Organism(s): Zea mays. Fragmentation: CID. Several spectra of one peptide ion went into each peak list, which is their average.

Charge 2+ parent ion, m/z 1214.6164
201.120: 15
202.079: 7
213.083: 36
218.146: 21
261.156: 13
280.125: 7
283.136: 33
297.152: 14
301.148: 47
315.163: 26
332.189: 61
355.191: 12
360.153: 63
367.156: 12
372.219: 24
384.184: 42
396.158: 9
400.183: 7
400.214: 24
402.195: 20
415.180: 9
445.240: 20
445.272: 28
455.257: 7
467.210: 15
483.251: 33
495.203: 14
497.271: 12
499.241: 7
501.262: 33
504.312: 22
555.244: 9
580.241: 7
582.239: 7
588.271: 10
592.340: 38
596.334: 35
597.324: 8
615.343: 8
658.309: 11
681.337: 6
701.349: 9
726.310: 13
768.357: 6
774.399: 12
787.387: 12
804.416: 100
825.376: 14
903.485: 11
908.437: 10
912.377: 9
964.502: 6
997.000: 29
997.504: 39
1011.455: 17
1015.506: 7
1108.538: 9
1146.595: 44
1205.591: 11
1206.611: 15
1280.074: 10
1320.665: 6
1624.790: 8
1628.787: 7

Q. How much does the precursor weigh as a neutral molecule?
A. Multiplying (m/z − 1.00728) by 2 gives a neutral mass of 2427.218 Da.

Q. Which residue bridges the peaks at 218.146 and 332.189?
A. The residue mass of asparagine (N) is 114.043, which matches the gap of 114.043.

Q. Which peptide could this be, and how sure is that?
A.
1. VSNVTIWGNHSTTQVPDFLNAK	99%

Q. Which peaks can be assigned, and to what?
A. y2 218.146 | y3 332.189 | y4 445.272 | y5 592.340 | y7 804.416 | y8 903.485 | y12 1320.665 | y15 1628.787 | b3 301.148 | b4 400.214 | b5 501.262 | b10 1108.538 | b15 1624.790 | y2-NH3 201.120 | y3-NH3 315.163 | y7-NH3 787.387 | b3-H2O 283.136 | b5-H2O 483.251 | b6-H2O 596.334 | a4 372.219 | parent-H2O²⁺ 1205.591 | int SN 202.079 | int PD 213.083 | int FL 261.156 | int PDF 360.153 | int GNHS 396.158 | int SNVT 402.195 | int WGNH 495.203 | int PDFLNA 658.309